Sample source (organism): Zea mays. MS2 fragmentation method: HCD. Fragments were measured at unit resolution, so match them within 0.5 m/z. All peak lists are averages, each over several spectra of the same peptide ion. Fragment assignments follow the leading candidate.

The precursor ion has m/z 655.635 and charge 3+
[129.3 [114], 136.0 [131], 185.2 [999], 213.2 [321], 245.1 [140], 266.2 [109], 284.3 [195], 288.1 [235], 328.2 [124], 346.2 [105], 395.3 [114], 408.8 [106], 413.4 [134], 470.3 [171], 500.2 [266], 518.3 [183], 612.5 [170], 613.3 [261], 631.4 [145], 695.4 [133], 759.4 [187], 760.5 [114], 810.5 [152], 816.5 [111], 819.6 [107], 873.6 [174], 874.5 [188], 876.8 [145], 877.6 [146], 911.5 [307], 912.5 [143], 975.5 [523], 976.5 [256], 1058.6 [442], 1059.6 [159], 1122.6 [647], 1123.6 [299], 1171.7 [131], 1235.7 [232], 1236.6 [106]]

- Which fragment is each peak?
  y2 +HK 284.3; y3 +E 413.4; y5 +AQ 612.5; y6 +M(+15.99) 759.4; y7 +D 874.5; y8 +T 975.5; y9 +F 1122.6; y10 +L 1235.7; y14++ 819.6; y15++ +D 876.8; b2 +VL 213.2; b3 +D 328.2; b5 +GD 500.2; y2-H2O 266.2; y3-H2O 395.3; y14-H2O++ 810.5; a2 185.2; y6 M+1 760.5; y8 M+1 976.5; y9 M+1 1123.6; y10 M+1 1236.6

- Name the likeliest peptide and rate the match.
  VLDGDETLFTDM(+15.99)AQEHK
Conf.: 0.99

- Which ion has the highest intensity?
  m/z 185.2 = a2; the first 2 residues (VL), charge 1+, minus CO.